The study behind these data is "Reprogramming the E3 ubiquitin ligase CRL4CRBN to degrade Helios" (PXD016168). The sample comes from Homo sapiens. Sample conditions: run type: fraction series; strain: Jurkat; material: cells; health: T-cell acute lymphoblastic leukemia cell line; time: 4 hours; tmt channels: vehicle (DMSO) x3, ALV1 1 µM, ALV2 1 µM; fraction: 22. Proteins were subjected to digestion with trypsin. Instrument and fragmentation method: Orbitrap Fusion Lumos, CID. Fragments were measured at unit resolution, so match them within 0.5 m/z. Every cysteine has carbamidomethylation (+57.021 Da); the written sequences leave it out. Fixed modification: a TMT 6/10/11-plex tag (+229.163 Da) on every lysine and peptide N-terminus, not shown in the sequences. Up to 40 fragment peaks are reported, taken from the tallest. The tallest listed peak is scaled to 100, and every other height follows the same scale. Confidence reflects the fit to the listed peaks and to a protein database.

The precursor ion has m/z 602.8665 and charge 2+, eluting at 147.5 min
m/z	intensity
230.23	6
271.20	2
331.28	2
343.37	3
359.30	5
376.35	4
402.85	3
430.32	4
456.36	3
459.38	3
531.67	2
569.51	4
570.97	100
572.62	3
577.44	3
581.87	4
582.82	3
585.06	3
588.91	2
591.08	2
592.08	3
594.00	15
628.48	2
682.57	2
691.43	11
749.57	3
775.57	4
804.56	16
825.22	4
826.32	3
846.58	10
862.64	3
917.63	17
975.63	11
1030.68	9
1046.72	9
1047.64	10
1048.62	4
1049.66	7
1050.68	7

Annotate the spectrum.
{"271.20": "y2-NH3+", "331.28": "a1+", "359.30": "b1+", "430.32": "b2+", "577.44": "b3+", "594.00": "precursor-H2O++", "628.48": "y5+", "691.43": "b4+", "775.57": "y6+", "804.56": "b5+", "846.58": "y7+", "917.63": "b6+", "1030.68": "b7+"}

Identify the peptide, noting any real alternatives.
- EAFNLLLR (confidence 0.99)

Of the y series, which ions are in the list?
y5, y6 and y7.